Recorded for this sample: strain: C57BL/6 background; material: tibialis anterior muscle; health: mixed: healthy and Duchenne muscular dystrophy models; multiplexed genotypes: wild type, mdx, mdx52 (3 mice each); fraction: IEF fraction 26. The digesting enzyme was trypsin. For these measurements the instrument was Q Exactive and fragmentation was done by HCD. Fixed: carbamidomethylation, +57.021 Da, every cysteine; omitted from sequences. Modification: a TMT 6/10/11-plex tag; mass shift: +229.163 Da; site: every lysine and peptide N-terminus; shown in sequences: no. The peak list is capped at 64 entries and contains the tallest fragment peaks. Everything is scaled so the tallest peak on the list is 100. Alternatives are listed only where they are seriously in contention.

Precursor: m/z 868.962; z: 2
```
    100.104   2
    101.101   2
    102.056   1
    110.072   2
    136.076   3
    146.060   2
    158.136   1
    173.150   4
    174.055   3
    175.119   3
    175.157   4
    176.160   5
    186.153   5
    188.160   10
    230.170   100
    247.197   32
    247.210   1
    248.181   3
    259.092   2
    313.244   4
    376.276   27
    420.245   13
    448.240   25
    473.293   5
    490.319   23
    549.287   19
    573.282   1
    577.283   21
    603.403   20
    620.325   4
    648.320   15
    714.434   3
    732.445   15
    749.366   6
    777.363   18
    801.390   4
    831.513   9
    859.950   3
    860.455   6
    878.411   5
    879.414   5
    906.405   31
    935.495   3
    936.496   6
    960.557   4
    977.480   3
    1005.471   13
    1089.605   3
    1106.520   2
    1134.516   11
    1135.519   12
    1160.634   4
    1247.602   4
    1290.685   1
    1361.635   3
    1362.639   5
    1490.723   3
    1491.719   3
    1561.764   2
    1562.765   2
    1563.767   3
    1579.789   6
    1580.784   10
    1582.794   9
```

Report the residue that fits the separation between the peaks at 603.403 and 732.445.
Subtraction gives 129.042, which matches the residue mass of glutamate (E) (129.043).

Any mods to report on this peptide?
Yes, the peptide carries dioxidation on W1.

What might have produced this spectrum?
{"W(+31.99)EAEEVELNK": "fairly high, 90%"}

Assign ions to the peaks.
102.06 (imm(E)), 230.17 (cleaved tag), 259.09 (internal-EE), 376.28 (y1), 420.25 (a1), 448.24 (b1), 473.29 (y2-NH3), 490.32 (y2), 549.29 (a2), 577.28 (b2), 603.40 (y3), 620.33 (a3), 648.32 (b3), 714.43 (y4-H2O), 732.45 (y4), 749.37 (a4), 777.36 (b4), 831.51 (y5), 859.95 (precursor-H2O++), 860.46 (precursor-NH3++), 878.41 (a5), 879.41 (a5 iso1), 906.41 (b5), 960.56 (y6), 977.48 (a6), 1005.47 (b6), 1089.61 (y7), 1106.52 (a7), 1134.52 (b7), 1135.52 (b7 iso1), 1160.63 (y8), 1247.60 (b8), 1361.64 (b9), 1362.64 (b9 iso1)

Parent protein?
Cysteine--tRNA ligase, cytoplasmic (Cars1, Q9ER72), residues 566 to 575.

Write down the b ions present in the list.
b1, b2, b3, b4, b5, b6, b7, b8 and b9.

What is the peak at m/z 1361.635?
m/z 1361.635 is assigned as b9, that is, the first 9 residues (WEAEEVELN), charge 1+.